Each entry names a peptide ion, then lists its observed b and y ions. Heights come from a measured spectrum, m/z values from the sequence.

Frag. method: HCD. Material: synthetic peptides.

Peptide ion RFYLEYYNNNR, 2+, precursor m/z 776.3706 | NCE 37
<peaks>
175.119; 65 y1
289.162; 15 y2
304.177; 11 b2
403.205; 10 y3
467.240; 14 b3
517.248; 13 y4
518.250; 2 b7(2+)
580.324; 22 b4
632.293; 4 b9(2+)
680.311; 23 y5
709.367; 100 b5
843.374; 60 y6
872.430; 58 b6
972.417; 38 y7
1035.493; 30 b7
1085.501; 31 y8
1149.536; 29 b8
1248.564; 51 y9
1263.579; 17 b9
1377.622; 12 b10
1395.633; 46 y10
</peaks>

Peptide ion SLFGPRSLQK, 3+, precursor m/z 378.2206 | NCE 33
<peaks>
147.113; 88 y1
201.123; 47 b2
275.171; 9 y2
329.687; 4 b6(2+)
364.724; 22 y6(2+)
373.203; 5 b7(2+)
388.255; 2 y3
393.235; 58 y7(2+)
466.769; 99 y8(2+)
475.287; 5 y4
523.311; 6 y9(2+)
658.367; 100 b6
728.441; 31 y6
785.463; 54 y7
932.531; 6 y8
</peaks>

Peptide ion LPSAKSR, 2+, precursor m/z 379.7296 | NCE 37
<peaks>
175.119; 45 y1
211.144; 1 b2
262.151; 7 y2
274.661; 7 y5(2+)
323.188; 25 y6(2+)
390.246; 10 y3
461.283; 27 y4
548.315; 100 y5
645.368; 24 y6
</peaks>